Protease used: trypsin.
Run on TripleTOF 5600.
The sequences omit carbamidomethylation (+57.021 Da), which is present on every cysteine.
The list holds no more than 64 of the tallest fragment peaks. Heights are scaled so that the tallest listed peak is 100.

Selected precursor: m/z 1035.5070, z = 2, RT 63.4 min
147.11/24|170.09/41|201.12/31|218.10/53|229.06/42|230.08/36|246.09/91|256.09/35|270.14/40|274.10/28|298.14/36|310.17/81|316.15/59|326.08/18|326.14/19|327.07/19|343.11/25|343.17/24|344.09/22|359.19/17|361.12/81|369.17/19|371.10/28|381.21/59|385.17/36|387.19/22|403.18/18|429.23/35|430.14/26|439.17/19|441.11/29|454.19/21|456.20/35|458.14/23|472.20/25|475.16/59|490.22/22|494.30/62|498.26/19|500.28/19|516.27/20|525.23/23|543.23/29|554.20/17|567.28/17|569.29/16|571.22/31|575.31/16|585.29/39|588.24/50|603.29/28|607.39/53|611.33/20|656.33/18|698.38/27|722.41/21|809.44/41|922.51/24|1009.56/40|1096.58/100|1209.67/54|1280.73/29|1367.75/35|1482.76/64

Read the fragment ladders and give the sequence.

Precursor m/z 1035.5070 at 2+ works out to 2068.999 Da neutral mass.

y ladder, starting at 19.018 for water plus a proton, read from the C-terminus:
y1 147.11: +128.09 = K
y2 310.17: +163.06 = Y
y3 381.21: +71.04 = A
y4 494.30: +113.09 = L/I
y5 607.39: +113.09 = L/I
y6 722.41: +115.02 = D
y7 809.44: +87.03 = S
y8 922.51: +113.07 = L/I
y9 1009.56: +87.05 = S
y10 1096.58: +87.02 = S
y11 1209.67: +113.09 = L/I
y12 1280.73: +71.06 = A
y13 1367.75: +87.02 = S
y14 1482.76: +115.01 = D
Subtracting the last y ion from MH+: 587.25 = unidentified residues

With a proton (1.007) as the starting point, the b ladder from the N-terminus reads:
b2 246.09: +245.08 = possibly M + N
b3 361.12: +115.03 = D
b4 475.16: +114.04 = N
b5 588.24: +113.08 = L/I

The steps fix <245.08>DNLDSALSSLSDLLAYK, where a mass stands for residues that they leave open. L is written for L/I.

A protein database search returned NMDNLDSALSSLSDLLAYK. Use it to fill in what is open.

NM accounts for the 245.08 gap (calc. 245.083).
Its calculated mass is 2068.999 Da, and the precursor gives 2068.999.

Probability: 99%
Fragment matches:
* 1096.58 = y10
* 246.09 = b2
* 361.12 = b3
* 310.17 = y2
* 1482.76 = y14
* 494.30 = y4
* 316.15 = internal-LDS
* 381.21 = y3
* 475.16 = b4
* 1209.67 = y11
* 607.39 = y5
* 218.10 = a2
* 588.24 = b5
* 229.06 = b2-NH3
* 809.44 = y7
* 1009.56 = y9
* 230.08 = internal-DN
* 1367.75 = y13
* 429.23 = internal-LSDL
* 256.09 = internal-DSA-H2O
* 571.22 = b5-NH3
* 201.12 = internal-LS
* 1280.73 = y12
* 274.10 = internal-DSA
* 343.11 = b3-H2O
* 922.51 = y8
* 147.11 = y1
* 458.14 = b4-NH3
* 387.19 = internal-LDSA
* 344.09 = b3-NH3
* 722.41 = y6
* 403.18 = internal-SLSD
* 359.19 = internal-SALS